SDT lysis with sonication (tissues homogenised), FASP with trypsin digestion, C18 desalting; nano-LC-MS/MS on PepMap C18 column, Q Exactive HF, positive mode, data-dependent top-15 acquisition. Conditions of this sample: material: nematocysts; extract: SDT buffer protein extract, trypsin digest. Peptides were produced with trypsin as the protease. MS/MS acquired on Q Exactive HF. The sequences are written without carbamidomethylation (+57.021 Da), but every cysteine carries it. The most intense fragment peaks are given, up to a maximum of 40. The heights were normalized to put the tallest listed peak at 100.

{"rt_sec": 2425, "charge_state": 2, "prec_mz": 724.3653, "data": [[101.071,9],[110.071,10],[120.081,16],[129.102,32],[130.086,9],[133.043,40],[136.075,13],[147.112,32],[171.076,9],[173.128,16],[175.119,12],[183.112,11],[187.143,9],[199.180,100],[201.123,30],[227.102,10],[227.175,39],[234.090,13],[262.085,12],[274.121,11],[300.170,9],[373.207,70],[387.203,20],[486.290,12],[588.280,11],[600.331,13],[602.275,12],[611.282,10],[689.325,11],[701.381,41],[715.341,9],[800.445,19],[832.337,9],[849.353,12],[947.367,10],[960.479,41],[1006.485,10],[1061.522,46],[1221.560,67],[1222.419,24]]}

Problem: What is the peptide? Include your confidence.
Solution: IICTCVTNLPEK
Confidence in the match: 99%
Not ruled out: none

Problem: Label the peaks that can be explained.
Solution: 129.102 -> y1-18, 130.086 -> y1-17, 133.043 -> imm C(cam), 147.112 -> y1, 173.128 -> VT-28 internal, 183.112 -> VT-18 internal, 199.180 -> a2, 201.123 -> VT internal, 227.102 -> PE internal, 227.175 -> b2, 234.090 -> CT-28 internal, 262.085 -> CT internal, 274.121 -> IC internal, 373.207 -> y3, 387.203 -> b3, 486.290 -> y4, 600.331 -> y5, 602.275 -> y10-18^2+, 611.282 -> y10^2+, 701.381 -> y6, 800.445 -> y7, 960.479 -> y8, 1061.522 -> y9, 1221.560 -> y10

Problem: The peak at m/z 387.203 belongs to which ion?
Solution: Ion: b3. m/z: 387.203. Corresponds to the first 3 residues (IIC), charge 1+.

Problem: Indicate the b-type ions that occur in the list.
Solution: b2 and b3.